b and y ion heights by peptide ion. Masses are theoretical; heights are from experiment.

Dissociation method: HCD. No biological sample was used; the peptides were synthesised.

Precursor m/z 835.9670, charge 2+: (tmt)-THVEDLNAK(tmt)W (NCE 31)
733.92, int 100 "b9 2+"
811.41, int 95 "b5"
1104.59, int 82 "y7"
860.52, int 72 "y5"
468.28, int 54 "b2"
1203.66, int 50 "y8"
1340.72, int 47 "y9"
567.35, int 44 "b3"
331.22, int 43 "b1"
975.55, int 41 "y6"
747.44, int 35 "y4"
562.36, int 33 "y2"
1038.54, int 29 "b7"
696.39, int 28 "b4"
1109.58, int 27 "b8"
924.50, int 26 "b6"
670.86, int 22 "y9 2+"
633.39, int 19 "y3"

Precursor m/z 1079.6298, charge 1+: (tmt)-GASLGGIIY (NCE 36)
672.39, int 100 "b6"
445.26, int 88 "b3"
358.23, int 42 "b2"
615.37, int 40 "b5"
558.34, int 30 "b4"
785.47, int 30 "b7"
287.19, int 24 "b1"
898.56, int 7 "b8"
295.17, int 2 "y2"

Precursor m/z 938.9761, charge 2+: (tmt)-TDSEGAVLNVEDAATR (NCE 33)
418.24, int 100 "y4"
446.24, int 59 "b2"
889.45, int 40 "b7"
533.27, int 30 "y5"
790.38, int 30 "b6"
662.31, int 28 "y6"
1215.63, int 26 "y12"
1431.71, int 22 "y14"
175.12, int 20 "y1"
1002.53, int 18 "b8"
1459.71, int 16 "b12"
988.51, int 15 "y9"
1116.57, int 14 "b9"
331.22, int 13 "b1"
719.34, int 12 "b5"
1344.68, int 12 "y13"
875.42, int 10 "y8"
1087.57, int 10 "y10"
1546.73, int 6 "y15"
347.20, int 5 "y3"
761.38, int 5 "y7"
1158.61, int 4 "y11"
276.17, int 3 "y2"
1530.75, int 2 "b13"
1601.79, int 2 "b14"

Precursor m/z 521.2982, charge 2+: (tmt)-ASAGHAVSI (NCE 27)
362.70, int 100 "b6 2+"
412.23, int 76 "b7 2+"
455.75, int 32 "b8 2+"
327.18, int 29 "b5 2+"
327.68, int 7 "y7 2+"
724.39, int 6 "b6"
219.13, int 5 "y2"
653.36, int 5 "b5"
516.30, int 3 "b4"
318.20, int 2 "y3"
654.36, int 2 "y7"
110.07, int 1 "immonium H"
389.24, int 1 "y4"
823.46, int 1 "b7"

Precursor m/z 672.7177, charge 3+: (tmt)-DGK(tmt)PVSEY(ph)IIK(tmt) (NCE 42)
376.28, int 100 "y1"
345.20, int 55 "b1"
489.36, int 50 "y2"
586.34, int 40 "b7 2+"
380.24, int 28 "b3 2+"
478.30, int 25 "b5 2+"
707.85, int 19 "b8 2+"
521.82, int 16 "b6 2+"
602.44, int 16 "y3"
759.48, int 13 "b3"
402.22, int 11 "b2"
845.47, int 10 "y4"
1061.55, int 10 "y6"
423.24, int 9 "y4 2+"
764.40, int 9 "b9 2+"
836.48, int 9 "y10 2+"
428.77, int 7 "b4 2+"
820.94, int 4 "b10 2+"
974.52, int 3 "y5"
1160.62, int 3 "y7"

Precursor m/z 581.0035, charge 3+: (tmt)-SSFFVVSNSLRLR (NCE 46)
551.30, int 100 "b3"
698.37, int 73 "b4"
175.12, int 41 "y1"
404.23, int 38 "b2"
797.44, int 21 "b5"
288.20, int 12 "y2"
317.20, int 11 "b1"
845.50, int 9 "y7"
322.71, int 6 "y5 2+"
944.56, int 5 "y8"
423.25, int 4 "y7 2+"
522.32, int 4 "y9 2+"
472.79, int 3 "y8 2+"
595.85, int 3 "y10 2+"
644.42, int 3 "y5"
669.39, int 3 "y11 2+"
758.46, int 3 "y6"
279.20, int 2 "y4 2+"
379.74, int 2 "y6 2+"
444.30, int 2 "y3"
712.90, int 2 "y12 2+"
896.51, int 2 "b6"
1043.63, int 2 "y9"
222.66, int 1 "y3 2+"
557.39, int 1 "y4"
727.40, int 1 "b11 2+"
783.95, int 1 "b12 2+"
1190.70, int 1 "y10"

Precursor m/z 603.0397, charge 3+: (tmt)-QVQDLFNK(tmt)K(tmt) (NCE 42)
376.28, int 100 "y1"
700.38, int 98 "b4"
358.23, int 97 "b1"
554.37, int 53 "y5 2+"
457.30, int 38 "b2"
725.45, int 33 "y8 2+"
813.47, int 27 "b5"
585.36, int 24 "b3"
120.08, int 17 "immonium F"
424.29, int 17 "y3 2+"
497.83, int 17 "y4 2+"
675.91, int 15 "y7 2+"
733.53, int 14 "y2"
994.64, int 14 "y4"
960.54, int 12 "b6"
611.88, int 10 "y6 2+"
847.58, int 9 "y3"
367.27, int 6 "y2 2+"

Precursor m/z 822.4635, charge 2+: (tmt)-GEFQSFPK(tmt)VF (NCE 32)
719.47, int 100 "y4"
739.92, int 94 "b9 2+"
690.39, int 88 "b8 2+"
925.46, int 59 "b6"
778.39, int 38 "b5"
691.36, int 33 "b4"
416.23, int 30 "b2"
953.57, int 28 "y6"
866.53, int 22 "y5"
563.30, int 18 "b3"
1228.69, int 17 "y8"
1081.62, int 12 "y7"
287.19, int 7 "b1"
622.41, int 4 "y3"
1357.74, int 3 "y9"
1022.51, int 2 "b7"

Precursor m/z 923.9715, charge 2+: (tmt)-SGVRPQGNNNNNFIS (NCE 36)
741.37, int 100 "b12 2+"
814.91, int 33 "b13 2+"
684.35, int 27 "b11 2+"
627.33, int 8 "b10 2+"
871.45, int 8 "b14 2+"
629.39, int 5 "b4"
317.20, int 4 "b1"
473.29, int 4 "b3"
219.13, int 2 "y2"
374.22, int 2 "b2"
513.29, int 2 "b8 2+"
570.31, int 2 "b9 2+"
1025.57, int 2 "b8"
1481.74, int 2 "b12"
854.50, int 1 "b6"
1253.65, int 1 "b10"

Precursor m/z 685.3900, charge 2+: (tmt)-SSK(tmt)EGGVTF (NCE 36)
502.79, int 100 "b6 2+"
552.33, int 77 "b7 2+"
602.85, int 53 "b8 2+"
445.77, int 30 "b4 2+"
474.28, int 18 "b5 2+"
1004.58, int 18 "b6"
267.13, int 14 "y2"
317.20, int 13 "b1"
1053.58, int 13 "y8"
166.09, int 8 "y1"
404.23, int 7 "b2"
966.55, int 7 "y7"
1103.65, int 5 "b7"
890.53, int 4 "b4"
761.49, int 3 "b3"

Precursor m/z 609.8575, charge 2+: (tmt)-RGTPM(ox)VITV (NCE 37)
394.72, int 100 "b5 2+"
444.25, int 76 "b6 2+"
219.13, int 48 "y2"
500.79, int 40 "b7 2+"
887.50, int 14 "b6"
551.32, int 13 "b8 2+"
788.43, int 11 "b5"
118.09, int 5 "y1"
1000.58, int 5 "b7"
386.27, int 4 "b1"
544.34, int 4 "b3"
332.22, int 2 "y3"
321.20, int 1 "b4 2+"
443.29, int 1 "b2"

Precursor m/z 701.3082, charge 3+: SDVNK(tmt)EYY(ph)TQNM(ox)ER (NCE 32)
794.35, int 100 "y6"
1037.38, int 94 "y7"
900.89, int 70 "y11 2+"
902.48, int 67 "b6"
203.07, int 58 "b2"
565.24, int 55 "y4"
387.22, int 48 "b5 2+"
693.30, int 47 "y5"
843.87, int 43 "y10 2+"
1200.44, int 41 "y8"
175.12, int 35 "y1"
302.13, int 32 "b3"
773.44, int 32 "b5"
600.72, int 30 "y8 2+"
451.74, int 25 "b6 2+"
304.16, int 15 "y2"
451.20, int 15 "y3"
950.43, int 14 "y12 2+"
416.18, int 12 "b4"
654.79, int 11 "b8 2+"
1329.48, int 11 "y9"
826.36, int 9 "b11 2+"
397.68, int 8 "y6 2+"
1065.54, int 8 "b7"
533.27, int 7 "b7 2+"